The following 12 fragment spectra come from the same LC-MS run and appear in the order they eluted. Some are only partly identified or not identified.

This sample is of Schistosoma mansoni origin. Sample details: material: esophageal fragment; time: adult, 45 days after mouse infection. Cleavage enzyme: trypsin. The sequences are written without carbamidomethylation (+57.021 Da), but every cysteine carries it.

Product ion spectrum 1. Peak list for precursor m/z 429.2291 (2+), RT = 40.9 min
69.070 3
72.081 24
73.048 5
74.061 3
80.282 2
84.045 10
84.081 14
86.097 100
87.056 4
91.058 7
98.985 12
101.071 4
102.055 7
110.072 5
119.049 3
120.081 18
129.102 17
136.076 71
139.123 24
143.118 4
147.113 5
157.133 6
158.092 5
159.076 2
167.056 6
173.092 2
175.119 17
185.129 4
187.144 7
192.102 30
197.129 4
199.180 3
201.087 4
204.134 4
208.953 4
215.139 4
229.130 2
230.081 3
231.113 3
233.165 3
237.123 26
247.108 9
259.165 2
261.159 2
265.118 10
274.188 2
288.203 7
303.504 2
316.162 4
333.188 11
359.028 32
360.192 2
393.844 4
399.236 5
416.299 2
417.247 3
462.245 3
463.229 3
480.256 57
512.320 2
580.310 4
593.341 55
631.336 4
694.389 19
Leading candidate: YTIFSAR
Probability: 99%
Modified residues: none | Mass error: -0.8 ppm | Intensity explained: 61% | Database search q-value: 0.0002 | Measured neutral mass: 856.444 Da
Ions assigned:
Imm-T 74.061
Imm-L/I 86.097
Imm-F 120.081
Imm-Y 136.076
y1-NH3 158.092
internal SA 159.076
y1 175.119
internal TI-CO 187.144
internal TI-H2O 197.129
internal TI 215.139
y2-NH3 229.130
internal IF-CO 233.165
a2 237.123
b2-H2O 247.108
internal IF 261.159
b2 265.118
y3-NH3 316.162
y3 333.188
b3-H2O 360.192
y4-H2O 462.245
y4-NH3 463.229
y4 480.256
y5 593.341
y6 694.389

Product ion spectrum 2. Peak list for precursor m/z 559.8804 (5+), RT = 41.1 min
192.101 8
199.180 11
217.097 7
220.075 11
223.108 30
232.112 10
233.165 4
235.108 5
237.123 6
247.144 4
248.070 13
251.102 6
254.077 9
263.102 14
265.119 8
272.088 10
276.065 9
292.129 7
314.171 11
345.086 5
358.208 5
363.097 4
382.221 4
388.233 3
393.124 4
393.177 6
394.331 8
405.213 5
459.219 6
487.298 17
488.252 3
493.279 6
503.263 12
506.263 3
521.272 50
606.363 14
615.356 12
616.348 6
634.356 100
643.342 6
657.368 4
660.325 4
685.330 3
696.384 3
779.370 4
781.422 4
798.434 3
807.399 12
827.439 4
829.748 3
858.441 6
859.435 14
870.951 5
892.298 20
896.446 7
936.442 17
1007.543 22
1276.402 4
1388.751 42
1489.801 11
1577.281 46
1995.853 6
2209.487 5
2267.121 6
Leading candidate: KTGAYLFDCSYTPQRPGTHQVNVR
Probability: 90%
Modified residues: only the fixed ones | Mass error: +1.7 ppm | Intensity explained: 62% | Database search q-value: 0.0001 | Measured neutral mass: 2794.366 Da
Ions assigned:
internal CS-CO 220.075
internal SY-CO 223.108
internal AY 235.108
internal YT-CO 237.123
internal CS 248.070
internal SY 251.102
internal FD 263.102
internal YT 265.119
internal DC 276.065
internal GAY 292.129
internal DCS-H2O 345.086
b4 358.208
internal DCS 363.097
internal PQR 382.221
y3 388.233
internal TGAY 393.177
internal GAYL 405.213
y4 487.298
a5 493.279
b5-H2O 503.263
b5 521.272
a6 606.363
y5 615.356
b6-H2O 616.348
b6 634.356
b7 781.422
b8 896.446
y9 1007.543
y12 1388.751
y13 1489.801

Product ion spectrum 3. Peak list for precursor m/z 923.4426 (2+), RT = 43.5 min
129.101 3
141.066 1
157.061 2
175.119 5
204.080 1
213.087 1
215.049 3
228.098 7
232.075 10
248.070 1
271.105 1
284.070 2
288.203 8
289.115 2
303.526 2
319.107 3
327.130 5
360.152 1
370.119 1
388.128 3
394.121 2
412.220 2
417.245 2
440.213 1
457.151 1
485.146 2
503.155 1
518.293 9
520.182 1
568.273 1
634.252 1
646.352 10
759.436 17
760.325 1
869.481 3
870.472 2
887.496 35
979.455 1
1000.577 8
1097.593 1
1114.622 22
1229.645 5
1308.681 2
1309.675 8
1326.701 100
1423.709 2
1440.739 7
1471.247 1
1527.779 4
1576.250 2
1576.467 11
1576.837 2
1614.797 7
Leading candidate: ACSSNPDNIQLQTELR
Probability: 99%
Modified residues: only the fixed ones | Mass error: +1.1 ppm | Intensity explained: 85% | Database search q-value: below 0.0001 | Measured neutral mass: 1844.871 Da
Ions assigned:
y1 175.119
a2 204.080
internal PD 213.087
b2 232.075
internal CS 248.070
internal SSN-H2O 271.105
y2 288.203
internal SSN 289.115
b3 319.107
internal NPD 327.130
b4-H2O 388.128
y3 417.245
internal PDNI 440.213
b5-NH3 503.155
y4 518.293
b5 520.182
internal PDNIQ 568.273
y5 646.352
y6 759.436
y7-H2O 869.481
y7-NH3 870.472
y7 887.496
y8 1000.577
y9-NH3 1097.593
y9 1114.622
y10 1229.645
y11-H2O 1308.681
y11-NH3 1309.675
y11 1326.701
y12-NH3 1423.709
y12 1440.739
y13 1527.779
y14 1614.797

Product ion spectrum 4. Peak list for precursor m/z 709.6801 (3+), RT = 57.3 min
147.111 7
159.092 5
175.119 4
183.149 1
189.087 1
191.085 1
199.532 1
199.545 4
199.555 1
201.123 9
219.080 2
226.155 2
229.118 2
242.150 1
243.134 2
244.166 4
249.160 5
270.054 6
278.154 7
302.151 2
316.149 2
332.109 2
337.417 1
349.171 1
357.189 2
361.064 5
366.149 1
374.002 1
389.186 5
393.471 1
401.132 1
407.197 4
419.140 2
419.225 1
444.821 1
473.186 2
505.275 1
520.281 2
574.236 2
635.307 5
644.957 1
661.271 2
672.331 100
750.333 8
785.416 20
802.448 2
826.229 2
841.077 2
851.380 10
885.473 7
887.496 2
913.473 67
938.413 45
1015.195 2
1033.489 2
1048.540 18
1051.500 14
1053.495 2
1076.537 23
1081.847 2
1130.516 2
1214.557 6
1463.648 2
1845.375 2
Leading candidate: RAELSDIQYLSTDDLEMK
Probability: 99%
Modified residues: none | Mass error: -0.8 ppm | Intensity explained: 83% | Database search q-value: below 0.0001 | Protein: Tropomyosin, putative (G4LV43) | Residues: 164-181 | Protein's organism: Schistosoma mansoni | Measured neutral mass: 2126.018 Da
Ions assigned:
y1 147.111
internal ST 189.087
internal LS 201.123
internal DI 229.118
internal IQ 242.150
internal EL 243.134
y2 278.154
internal LSD 316.149
internal TDD 332.109
b3 357.189
y3-H2O 389.186
y3 407.197
internal STDD 419.140
internal DDLE 473.186
y4 520.281
y5 635.307
b6 672.331
y6 750.333
b7 785.416
y7 851.380
a8 885.473
b8 913.473
y8 938.413
y9-H2O 1033.489
a9 1048.540
y9 1051.500
b9 1076.537
y10 1214.557

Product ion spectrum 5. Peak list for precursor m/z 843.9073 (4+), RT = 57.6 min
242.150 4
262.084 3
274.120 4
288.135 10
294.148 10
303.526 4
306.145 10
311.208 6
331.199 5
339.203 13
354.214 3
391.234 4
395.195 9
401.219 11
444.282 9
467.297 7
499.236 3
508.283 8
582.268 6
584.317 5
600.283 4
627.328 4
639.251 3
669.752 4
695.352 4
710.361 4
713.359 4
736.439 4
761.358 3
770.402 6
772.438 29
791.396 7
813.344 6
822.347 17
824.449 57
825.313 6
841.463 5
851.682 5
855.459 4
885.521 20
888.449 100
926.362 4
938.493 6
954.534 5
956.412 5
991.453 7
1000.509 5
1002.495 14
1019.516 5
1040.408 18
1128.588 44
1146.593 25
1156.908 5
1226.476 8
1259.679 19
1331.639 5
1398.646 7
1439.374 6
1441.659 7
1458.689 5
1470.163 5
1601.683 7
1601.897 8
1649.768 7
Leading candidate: AFSLKPGAICTIWSQDAEGNSHNPPADLTM[Oxidation]K
Probability: 90%
Modified residues: oxidation on M30 | Mass error: +2.6 ppm | Intensity explained: 65% | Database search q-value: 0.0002 | Protein: LTD domain-containing protein (A0A5K4FFR4) | Residues: 509-539 | Protein's organism: Schistosoma mansoni | Measured neutral mass: 3371.600 Da
Ions assigned:
internal GAI 242.150
internal CT 262.084
internal IC 274.120
b3-H2O 288.135
y2 294.148
b3 306.145
y3-CH4SO 331.199
internal PGAI 339.203
internal KPGA 354.214
y3 395.195
b4-H2O 401.219
y4-CH4SO 444.282
internal PGAIC 499.236
y4 508.283
internal PGAICT 600.283
b8 772.438
y7 791.396
y8-CH4SO 824.449
b9 885.521
y8 888.449
y9-CH4SO 938.493
y9 1002.495
b11-H2O 1128.588
b11 1146.593
b12 1259.679

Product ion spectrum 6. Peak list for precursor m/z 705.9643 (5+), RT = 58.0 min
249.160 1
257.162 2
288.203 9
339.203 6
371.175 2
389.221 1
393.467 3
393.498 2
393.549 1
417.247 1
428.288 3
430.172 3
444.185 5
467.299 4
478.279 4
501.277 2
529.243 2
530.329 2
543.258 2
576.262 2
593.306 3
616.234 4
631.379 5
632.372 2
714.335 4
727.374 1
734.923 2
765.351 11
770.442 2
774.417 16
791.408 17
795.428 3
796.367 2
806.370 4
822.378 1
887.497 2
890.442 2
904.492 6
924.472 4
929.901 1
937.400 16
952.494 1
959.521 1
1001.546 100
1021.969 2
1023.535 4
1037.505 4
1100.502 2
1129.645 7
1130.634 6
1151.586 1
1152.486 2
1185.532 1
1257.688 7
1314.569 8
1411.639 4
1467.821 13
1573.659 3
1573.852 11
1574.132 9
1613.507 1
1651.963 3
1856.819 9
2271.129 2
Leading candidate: QPIRDGDGDSQYIYHEIAPIQKPLCTLEIR
Probability: 90%
Modified residues: only the fixed ones | Mass error: +3.7 ppm | Intensity explained: 70% | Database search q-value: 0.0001 | Measured neutral mass: 3524.785 Da
Ions assigned:
internal QK 257.162
y2 288.203
b3 339.203
internal PLC 371.175
y3 417.247
internal YHE 430.172
internal RDGD 444.185
internal PIQK 467.299
b4-NH3 478.279
y8++ 501.277
y4 530.329
internal IYHE 543.258
b11-H2O++ 576.262
b5-NH3 593.306
y5 631.379
b13-H2O++ 714.335
b7-NH3 765.351
y6 791.408
b8-NH3 822.378
y7 904.492
b9-NH3 937.400
y16++ 959.521
y8 1001.546
y9 1129.645
b11-NH3 1152.486
y10 1257.688
b12-H2O 1314.569
y12 1467.821
y14 1651.963
b16-H2O 1856.819

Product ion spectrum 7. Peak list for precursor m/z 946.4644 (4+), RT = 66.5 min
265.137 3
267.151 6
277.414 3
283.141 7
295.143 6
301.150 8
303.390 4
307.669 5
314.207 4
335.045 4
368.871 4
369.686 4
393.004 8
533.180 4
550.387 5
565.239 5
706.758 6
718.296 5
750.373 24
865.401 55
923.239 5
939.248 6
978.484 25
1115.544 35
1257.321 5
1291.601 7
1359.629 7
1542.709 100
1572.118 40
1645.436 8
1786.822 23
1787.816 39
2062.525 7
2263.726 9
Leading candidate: ILSSNEDGKPTFINSVFFPFPSNEHIDSNTSSVR
Probability: 60%
Next best: another sequence or form - 40%
Measured neutral mass: 3781.828 Da
Ions assigned:
internal FF-CO 267.151
internal FF 295.143
internal DGK 301.150
b3 314.207
internal PSNEH 565.239
y7 750.373
y8 865.401
y9 978.484
y10 1115.544
y14 1542.709
y16 1786.822
y16 isotope 1787.816

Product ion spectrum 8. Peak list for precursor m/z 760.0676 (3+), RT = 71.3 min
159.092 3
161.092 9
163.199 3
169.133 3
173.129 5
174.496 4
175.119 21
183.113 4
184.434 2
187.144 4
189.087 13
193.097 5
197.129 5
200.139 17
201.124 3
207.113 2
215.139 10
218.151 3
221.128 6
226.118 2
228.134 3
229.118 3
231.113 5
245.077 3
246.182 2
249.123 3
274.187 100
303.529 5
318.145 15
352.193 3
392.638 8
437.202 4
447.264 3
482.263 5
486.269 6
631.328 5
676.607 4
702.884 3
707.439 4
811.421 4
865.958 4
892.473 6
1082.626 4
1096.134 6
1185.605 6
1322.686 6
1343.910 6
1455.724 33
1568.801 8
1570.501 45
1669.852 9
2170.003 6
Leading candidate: TSFTLDEESLSSILLRPDVR
Probability: 90%
Modified residues: none | Mass error: -1.9 ppm | Intensity explained: 37% | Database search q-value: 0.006 | Protein: Putative atlastin (G4VPP5) | Residues: 21-40 | Protein's organism: Schistosoma mansoni | Measured neutral mass: 2277.181 Da
Ions assigned:
a2 161.092
y1 175.119
b2 189.087
y2 274.187
b3-H2O 318.145
b4 437.202
y4 486.269

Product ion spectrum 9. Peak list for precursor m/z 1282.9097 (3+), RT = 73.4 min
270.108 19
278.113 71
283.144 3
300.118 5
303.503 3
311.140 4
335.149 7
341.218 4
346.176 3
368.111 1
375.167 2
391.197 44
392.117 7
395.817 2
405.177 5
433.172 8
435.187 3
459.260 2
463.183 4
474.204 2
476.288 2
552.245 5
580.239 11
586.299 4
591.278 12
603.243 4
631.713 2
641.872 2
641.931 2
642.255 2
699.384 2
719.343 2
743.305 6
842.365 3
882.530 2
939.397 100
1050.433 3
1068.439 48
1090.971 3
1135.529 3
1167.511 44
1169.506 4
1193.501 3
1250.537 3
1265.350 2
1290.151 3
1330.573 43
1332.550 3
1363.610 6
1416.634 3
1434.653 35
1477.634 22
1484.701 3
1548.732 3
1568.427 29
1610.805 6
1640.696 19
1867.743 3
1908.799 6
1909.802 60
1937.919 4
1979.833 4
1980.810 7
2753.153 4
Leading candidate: YNLLPSDYKPFENDGLAPGDYFYVEPYNTECR
Probability: 90%
Modified residues: only the fixed ones | Mass error: -3.2 ppm | Intensity explained: 75% | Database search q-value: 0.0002 | Protein: Putative nadh-ubiquinone oxidoreductase ashi subunit (A0A3Q0KEI5) | Residues: 27-58 | Protein's organism: Schistosoma mansoni | Measured neutral mass: 3845.707 Da
Ions assigned:
internal PGD 270.108
b2 278.113
internal YF-CO 283.144
internal PSD 300.118
internal YF 311.140
y2 335.149
internal NLL 341.218
internal PYN 375.167
b3 391.197
internal PGDY 433.172
internal PSDY 463.183
internal YFY 474.204
internal PGDYF 580.239
internal PSDYK 591.278
internal PFEND 603.243
internal PGDYFY 743.305
y7 939.397
y8-H2O 1050.433
y8 1068.439
y9 1167.511
y10 1330.573
y11 1477.634
y12 1640.696
y15 1909.802
b17 1937.919
y23 2753.153

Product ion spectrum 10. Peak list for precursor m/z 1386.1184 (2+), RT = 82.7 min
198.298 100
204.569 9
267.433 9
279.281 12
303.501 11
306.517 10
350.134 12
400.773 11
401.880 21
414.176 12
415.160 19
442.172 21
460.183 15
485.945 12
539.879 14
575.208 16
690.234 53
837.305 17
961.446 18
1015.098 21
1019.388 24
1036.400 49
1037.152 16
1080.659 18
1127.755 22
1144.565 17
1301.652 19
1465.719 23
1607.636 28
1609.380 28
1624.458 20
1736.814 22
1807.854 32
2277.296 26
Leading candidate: [Gln->pyro-Glu]-QNSFDDFQAAAEYLLNHGYTNNQK
Probability: 90%
Modified residues: cyclisation to pyroglutamate on the N-terminus | Mass error: -1.3 ppm | Intensity explained: 29% | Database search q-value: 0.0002 | Protein: Prolyl endopeptidase (W8GKU3) | Residues: 526-549 | Protein's organism: Schistosoma mansoni | Measured neutral mass: 2770.222 Da
Ions assigned:
internal SFD 350.134
b4-H2O 442.172
b4 460.183
b5 575.208
b6 690.234
b7 837.305
y8 961.446
b9 1036.400
y11 1301.652

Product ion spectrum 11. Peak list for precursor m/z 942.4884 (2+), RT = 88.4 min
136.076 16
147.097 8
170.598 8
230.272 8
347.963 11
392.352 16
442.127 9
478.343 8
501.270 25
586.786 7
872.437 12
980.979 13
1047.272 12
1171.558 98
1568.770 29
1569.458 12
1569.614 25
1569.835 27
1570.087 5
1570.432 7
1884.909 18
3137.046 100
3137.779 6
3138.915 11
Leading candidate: [Gln->pyro-Glu]-QLYLLVPSDCPVIMPR
Probability: 60%
Next best: another sequence or form - 40%
Measured neutral mass: 1882.962 Da
Ions assigned:
Imm-Y 136.076
b4 501.270
y7 872.437
y10 1171.558

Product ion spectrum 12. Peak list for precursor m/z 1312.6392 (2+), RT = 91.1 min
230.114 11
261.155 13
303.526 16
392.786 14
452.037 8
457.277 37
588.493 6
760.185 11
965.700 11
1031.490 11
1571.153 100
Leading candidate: TQEAQSGPLWYAMESLIFDPVNK
Probability: 60%
Next best: another sequence or form - 40%
Measured neutral mass: 2623.264 Da
Ions assigned:
b2 230.114
y2 261.155
y4 457.277